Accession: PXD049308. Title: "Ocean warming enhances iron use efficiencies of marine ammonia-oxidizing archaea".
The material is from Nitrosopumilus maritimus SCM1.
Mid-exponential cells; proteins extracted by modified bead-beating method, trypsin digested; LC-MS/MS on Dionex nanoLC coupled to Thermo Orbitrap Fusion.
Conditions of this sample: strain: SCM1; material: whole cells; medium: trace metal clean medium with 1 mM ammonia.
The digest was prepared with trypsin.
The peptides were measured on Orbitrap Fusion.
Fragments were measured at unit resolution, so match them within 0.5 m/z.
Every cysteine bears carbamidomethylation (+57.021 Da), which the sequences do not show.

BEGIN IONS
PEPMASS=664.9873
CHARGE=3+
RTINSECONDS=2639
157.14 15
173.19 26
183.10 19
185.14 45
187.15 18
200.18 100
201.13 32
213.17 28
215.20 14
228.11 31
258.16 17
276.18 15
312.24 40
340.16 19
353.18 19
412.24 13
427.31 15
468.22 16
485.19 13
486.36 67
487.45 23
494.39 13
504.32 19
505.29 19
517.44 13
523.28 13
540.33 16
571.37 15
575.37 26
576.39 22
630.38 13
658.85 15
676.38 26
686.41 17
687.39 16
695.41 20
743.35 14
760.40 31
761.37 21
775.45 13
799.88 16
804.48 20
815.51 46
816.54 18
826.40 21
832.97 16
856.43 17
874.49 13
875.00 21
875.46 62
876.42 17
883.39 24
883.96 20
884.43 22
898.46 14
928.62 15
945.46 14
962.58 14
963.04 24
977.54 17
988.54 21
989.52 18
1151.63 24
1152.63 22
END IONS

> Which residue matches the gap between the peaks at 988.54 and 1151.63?
The residue matching the gap of 163.09 is tyrosine (Y), residue mass 163.06.

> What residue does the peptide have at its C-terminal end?
Arginine (R)

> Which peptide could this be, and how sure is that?
NLNGSVEQYIDGYLDHR
Confidence in the match: secure, 99%

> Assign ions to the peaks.
* 312.24 = y2
* 427.31 = y3
* 540.33 = y4
* 760.40 = y6
* 875.46 = y7
* 988.54 = y8
* 1151.63 = y9
* 826.40 = y14²⁺
* 883.39 = y15²⁺
* 228.11 = b2
* 486.36 = b5
* 523.28 = y4-NH3
* 468.22 = b5-H2O
* 494.39 = b9-H2O²⁺
* 200.18 = a2
* 686.41 = y5-NH3 or a7
* 487.45 = b5 iso1
* 876.42 = y7 iso1

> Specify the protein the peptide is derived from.
Rossmann fold nucleotide-binding protein (Nmar_1030, A9A3J4), residues 129 to 145.

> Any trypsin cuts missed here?
No missed cleavages.